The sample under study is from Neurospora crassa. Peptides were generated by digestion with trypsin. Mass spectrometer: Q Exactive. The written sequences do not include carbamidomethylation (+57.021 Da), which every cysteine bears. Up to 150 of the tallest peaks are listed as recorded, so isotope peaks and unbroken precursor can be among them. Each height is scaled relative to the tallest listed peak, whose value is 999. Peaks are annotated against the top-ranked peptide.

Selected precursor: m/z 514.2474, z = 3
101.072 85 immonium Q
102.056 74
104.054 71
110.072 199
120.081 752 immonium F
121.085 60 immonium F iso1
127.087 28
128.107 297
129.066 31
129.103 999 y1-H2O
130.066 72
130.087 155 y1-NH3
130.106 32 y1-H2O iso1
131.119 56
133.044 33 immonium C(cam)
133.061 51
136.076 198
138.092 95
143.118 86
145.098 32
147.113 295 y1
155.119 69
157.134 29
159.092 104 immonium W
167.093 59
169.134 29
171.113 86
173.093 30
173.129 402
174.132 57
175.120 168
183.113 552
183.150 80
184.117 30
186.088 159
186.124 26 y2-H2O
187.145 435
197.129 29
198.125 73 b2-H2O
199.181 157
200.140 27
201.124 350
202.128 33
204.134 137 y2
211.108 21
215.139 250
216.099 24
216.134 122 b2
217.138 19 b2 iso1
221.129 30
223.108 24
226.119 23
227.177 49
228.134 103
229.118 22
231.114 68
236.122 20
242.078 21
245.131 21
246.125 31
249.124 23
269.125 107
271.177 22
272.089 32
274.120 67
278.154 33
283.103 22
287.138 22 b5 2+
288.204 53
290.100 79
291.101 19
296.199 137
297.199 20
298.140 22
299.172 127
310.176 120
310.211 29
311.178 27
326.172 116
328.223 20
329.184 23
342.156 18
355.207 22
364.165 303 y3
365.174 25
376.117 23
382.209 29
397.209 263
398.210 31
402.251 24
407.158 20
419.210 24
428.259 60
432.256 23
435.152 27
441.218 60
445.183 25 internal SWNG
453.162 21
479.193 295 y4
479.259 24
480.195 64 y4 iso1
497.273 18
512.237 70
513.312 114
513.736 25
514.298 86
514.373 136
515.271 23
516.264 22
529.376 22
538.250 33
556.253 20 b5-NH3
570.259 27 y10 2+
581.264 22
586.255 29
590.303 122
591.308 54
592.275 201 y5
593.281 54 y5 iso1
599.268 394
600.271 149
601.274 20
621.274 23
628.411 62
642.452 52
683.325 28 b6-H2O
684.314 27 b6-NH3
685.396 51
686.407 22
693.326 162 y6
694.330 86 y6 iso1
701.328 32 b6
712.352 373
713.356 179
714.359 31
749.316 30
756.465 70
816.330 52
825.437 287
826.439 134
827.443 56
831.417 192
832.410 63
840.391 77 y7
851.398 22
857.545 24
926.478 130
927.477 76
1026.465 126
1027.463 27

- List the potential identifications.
  KSWNGQFTIDCGK (almost certain, 99%)

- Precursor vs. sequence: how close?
  Calculated m/z: 514.2453; error: +4.1 ppm.